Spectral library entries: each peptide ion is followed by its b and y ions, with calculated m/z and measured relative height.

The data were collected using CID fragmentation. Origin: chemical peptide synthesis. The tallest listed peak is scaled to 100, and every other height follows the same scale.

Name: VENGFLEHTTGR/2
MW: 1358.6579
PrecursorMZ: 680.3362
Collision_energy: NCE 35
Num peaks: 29
229.118 3 b2
232.140 3 y2
333.188 8 y3
343.161 2 b3
350.672 1 y6(2+)
400.183 3 b4
407.214 2 y7(2+)
434.236 26 y4
463.722 1 b8(2+)
480.749 4 y8(2+)
509.259 11 y9(2+)
514.246 2 b9(2+)
547.251 4 b5
566.281 100 y10(2+)
571.295 54 y5
593.280 1 b11(2+)
630.802 23 y11(2+)
660.335 3 b6
700.337 52 y6
789.378 4 b7
813.421 67 y7
926.437 15 b8
960.490 15 y8
1017.511 19 y9
1027.484 8 b9
1128.532 3 b10
1131.554 20 y10
1185.553 2 b11
1260.597 1 y11

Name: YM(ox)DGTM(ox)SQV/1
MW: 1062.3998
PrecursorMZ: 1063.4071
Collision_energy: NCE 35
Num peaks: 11
426.133 1 b3
480.212 15 y4
483.154 2 b4
581.260 10 y5
584.202 5 b5
638.281 17 y6
731.237 38 b6
753.308 44 y7
818.270 11 b7
900.344 12 y8
946.328 100 b8

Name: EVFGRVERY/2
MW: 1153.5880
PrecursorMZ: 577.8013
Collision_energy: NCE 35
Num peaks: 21
182.081 4 y1
229.118 4 b2
295.158 1 b5(2+)
338.182 20 y2
361.701 2 y5(2+)
376.187 1 b3
390.212 4 y6(2+)
409.214 2 b7(2+)
463.746 8 y7(2+)
467.225 8 y3
487.264 100 b8(2+)
513.280 50 y8(2+)
566.293 11 y4
589.309 3 b5
688.378 4 b6
722.394 1 y5
779.416 1 y6
817.420 24 b7
926.484 1 y7
973.521 3 b8
1025.553 1 y8